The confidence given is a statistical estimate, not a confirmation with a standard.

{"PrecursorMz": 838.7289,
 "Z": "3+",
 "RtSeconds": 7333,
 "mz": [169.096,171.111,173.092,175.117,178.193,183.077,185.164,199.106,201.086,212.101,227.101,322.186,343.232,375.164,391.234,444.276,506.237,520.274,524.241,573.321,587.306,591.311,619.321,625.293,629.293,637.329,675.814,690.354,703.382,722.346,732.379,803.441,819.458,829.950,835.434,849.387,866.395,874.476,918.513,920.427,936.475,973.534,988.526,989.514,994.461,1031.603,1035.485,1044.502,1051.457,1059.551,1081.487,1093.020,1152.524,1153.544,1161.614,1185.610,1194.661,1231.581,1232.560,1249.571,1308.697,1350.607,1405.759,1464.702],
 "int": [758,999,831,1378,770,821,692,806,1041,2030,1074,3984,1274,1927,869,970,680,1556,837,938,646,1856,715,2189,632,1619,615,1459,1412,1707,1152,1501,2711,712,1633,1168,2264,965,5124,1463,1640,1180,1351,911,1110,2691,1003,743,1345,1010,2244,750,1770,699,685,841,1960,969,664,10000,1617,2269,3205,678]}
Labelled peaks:
ion	m/z
y_1	175.117
y_2	322.186
y_5	637.329
y_7	866.395
y_8	994.461
y_9	1081.487
y_10	1152.524
y_11	1249.571
y_11(2+)	625.293
y_12	1350.607
y_12(2+)	675.814
y_19(2+)	1044.502
y_20(2+)	1093.020
b_2	201.086
b_5	524.241
b_8	849.387
b_9	920.427
b_10	1051.457
y_4-H2O	506.237
y_5-H2O	619.321
y_11-H2O	1231.581
y_11-NH3	1232.560
y_19-H2O(2+)	1035.485
b_2-H2O	183.077
a_2	173.092
int(PA)	169.096
int(TP-CO)	171.111
int(TP)	199.106
int(EP)	227.101
int(PPPV)	391.234
int(PPPVE)	520.274
int(PPPVEA)	591.311
Peptide matches:
1. EAEPPPVEAMLTPASQNDLSDFR 0.99
PTMs: none
Theoretical neutral mass: 2513.1744 Da
Error: -3.8 ppm
Intensity explained: 52%
Bonds covered: 16 of 22
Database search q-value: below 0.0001
Organism: Homo sapiens
Stretches of unproven order: E1-A2, P6-E8, N17-D18, L19-D21

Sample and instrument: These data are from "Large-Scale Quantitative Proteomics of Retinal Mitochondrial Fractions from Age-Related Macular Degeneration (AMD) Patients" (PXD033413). Species: Homo sapiens. Recorded for this sample: material: retinal pigment epithelium, organelle-enriched fraction; clinical group: no AMD (Minnesota Grading System stage 1). Protease used: trypsin. The mass spectrometer was Orbitrap Fusion Lumos.